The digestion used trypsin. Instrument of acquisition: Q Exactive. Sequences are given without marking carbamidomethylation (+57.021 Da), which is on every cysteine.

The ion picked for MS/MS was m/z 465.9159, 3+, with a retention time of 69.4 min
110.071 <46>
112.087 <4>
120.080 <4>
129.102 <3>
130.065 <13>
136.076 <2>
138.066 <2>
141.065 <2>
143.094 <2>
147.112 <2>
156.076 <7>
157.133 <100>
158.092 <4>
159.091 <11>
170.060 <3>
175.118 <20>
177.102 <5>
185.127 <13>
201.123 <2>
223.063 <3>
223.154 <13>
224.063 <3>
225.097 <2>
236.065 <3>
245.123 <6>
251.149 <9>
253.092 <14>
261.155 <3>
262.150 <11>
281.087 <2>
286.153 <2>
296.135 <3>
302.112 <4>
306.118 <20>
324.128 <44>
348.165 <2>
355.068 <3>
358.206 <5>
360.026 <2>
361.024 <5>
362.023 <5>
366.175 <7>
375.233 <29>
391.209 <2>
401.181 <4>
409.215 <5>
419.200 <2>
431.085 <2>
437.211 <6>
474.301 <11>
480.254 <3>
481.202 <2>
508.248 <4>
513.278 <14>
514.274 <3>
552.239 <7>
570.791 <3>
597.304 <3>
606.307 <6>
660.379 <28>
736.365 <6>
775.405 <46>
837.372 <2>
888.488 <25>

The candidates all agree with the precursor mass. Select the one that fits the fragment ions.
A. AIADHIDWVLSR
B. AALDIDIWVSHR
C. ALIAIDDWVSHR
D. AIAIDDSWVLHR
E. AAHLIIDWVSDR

Chosen: A (AIADHIDWVLSR).

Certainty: very strong, 99%
Fragment assignments:
mz,ion
157.133,a2
775.405,y6
110.071,imm. H
324.128,internal ADH
375.233,y3
660.379,y5
888.488,y7
175.118,y1
253.092,internal DH
513.278,y8^2
223.154,internal HI-CO
185.127,b2
262.150,y2
474.301,y4
159.091,imm. W
251.149,internal HI
366.175,internal DHI
245.123,y2-NH3
437.211,internal IADH
736.365,b7
606.307,y10^2
358.206,y3-NH3
112.087,imm. R-NH3
302.112,internal DW
158.092,y1-NH3
508.248,b5
401.181,internal DWV
597.304,y10-H2O^2
570.791,y9^2
480.254,a5
286.153,internal WV
481.202,internal DHID
201.123,internal LS
225.097,internal DH-CO